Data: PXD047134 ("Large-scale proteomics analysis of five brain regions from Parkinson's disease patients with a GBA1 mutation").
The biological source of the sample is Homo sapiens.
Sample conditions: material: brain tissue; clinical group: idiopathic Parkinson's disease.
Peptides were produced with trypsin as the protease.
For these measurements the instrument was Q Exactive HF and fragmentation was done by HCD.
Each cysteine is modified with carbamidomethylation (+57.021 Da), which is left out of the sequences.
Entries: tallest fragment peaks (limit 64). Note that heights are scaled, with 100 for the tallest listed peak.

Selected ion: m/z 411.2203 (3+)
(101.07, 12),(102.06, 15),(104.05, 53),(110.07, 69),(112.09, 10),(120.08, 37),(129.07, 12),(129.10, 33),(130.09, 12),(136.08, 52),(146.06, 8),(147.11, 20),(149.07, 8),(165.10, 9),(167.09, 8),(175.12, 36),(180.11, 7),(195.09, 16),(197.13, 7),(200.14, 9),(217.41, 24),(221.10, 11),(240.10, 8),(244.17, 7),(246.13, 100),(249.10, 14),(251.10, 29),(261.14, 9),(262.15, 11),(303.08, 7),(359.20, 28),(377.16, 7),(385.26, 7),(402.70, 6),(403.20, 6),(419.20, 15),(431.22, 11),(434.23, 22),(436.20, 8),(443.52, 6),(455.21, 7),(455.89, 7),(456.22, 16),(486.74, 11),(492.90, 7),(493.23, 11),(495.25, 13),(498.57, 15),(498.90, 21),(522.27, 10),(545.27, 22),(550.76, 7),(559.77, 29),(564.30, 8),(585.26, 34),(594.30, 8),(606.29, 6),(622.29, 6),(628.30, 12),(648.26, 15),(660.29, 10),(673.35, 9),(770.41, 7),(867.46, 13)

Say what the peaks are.
147.11 → y1
244.17 → y2
545.27 → y5
673.35 → y6
770.41 → y7
867.46 → y8
434.23 → y8(2+)
129.10 → y1-18
130.09 → y1-17
200.14 → a2
102.06 → Imm-E
110.07 → Imm-H

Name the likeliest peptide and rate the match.
NLHPPKDEGPK
ID confidence: 99%

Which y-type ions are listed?
y1, y2, y5, y6, y7 and y8.

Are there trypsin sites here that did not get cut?
1, C-terminal to K6.

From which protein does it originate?
Disintegrin and metalloproteinase domain-containing protein 23 (ADAM23, O75077), residues 776 to 786.